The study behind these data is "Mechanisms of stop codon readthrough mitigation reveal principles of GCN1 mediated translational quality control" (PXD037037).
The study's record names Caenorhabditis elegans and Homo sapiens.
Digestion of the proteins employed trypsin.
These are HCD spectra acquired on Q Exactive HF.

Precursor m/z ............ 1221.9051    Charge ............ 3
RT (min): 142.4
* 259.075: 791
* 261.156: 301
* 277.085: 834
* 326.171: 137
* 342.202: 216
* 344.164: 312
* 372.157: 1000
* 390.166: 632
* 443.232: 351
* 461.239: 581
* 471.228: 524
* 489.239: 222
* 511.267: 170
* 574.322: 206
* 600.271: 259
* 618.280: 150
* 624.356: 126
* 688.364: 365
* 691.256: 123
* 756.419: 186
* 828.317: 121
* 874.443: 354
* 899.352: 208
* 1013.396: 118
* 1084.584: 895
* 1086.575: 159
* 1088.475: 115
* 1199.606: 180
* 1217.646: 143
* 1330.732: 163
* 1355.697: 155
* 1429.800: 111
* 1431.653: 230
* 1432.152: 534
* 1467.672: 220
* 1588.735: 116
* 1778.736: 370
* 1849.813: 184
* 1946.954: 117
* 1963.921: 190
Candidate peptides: {"EM[Oxidation]LVELAPEDAYDHAGGPYSFGVDPIWNIAENK": 0.90}
Modifications: oxidation on M2; Chemical formula: C165H239N39O54S; Calculated monoisotopic mass: 3662.6875 Da; Bonds covered: 13 of 32; Protein match: V-type proton ATPase 116 kDa subunit a 2 (vha-5, G5EEK9); Species: Caenorhabditis elegans; Order not fixed by the main ion series: E1-M2, L6-A7, P8-F21, G22-V23, P25-I26, A30-E31, N32-K33
Peak assignments:
  372.157 b3-H2O+
  1084.584 y9+
  277.085 b2+
  259.075 b2-H2O+
  390.166 b3+
  461.239 y4+
  1432.152 y26++ isotope
  471.228 b4-H2O+
  688.364 y6+
  874.443 y7+
  261.156 y2+
  600.271 b5-H2O+
  1431.653 y26++
  489.239 b4+
  342.202 int(LVE)
  574.322 y5+
  1199.606 y10+
  511.267 int(PIWN)
  1355.697 y12+
  618.280 b5+
  326.171 b3-CH4SO+
  691.256 int(PEDAYD)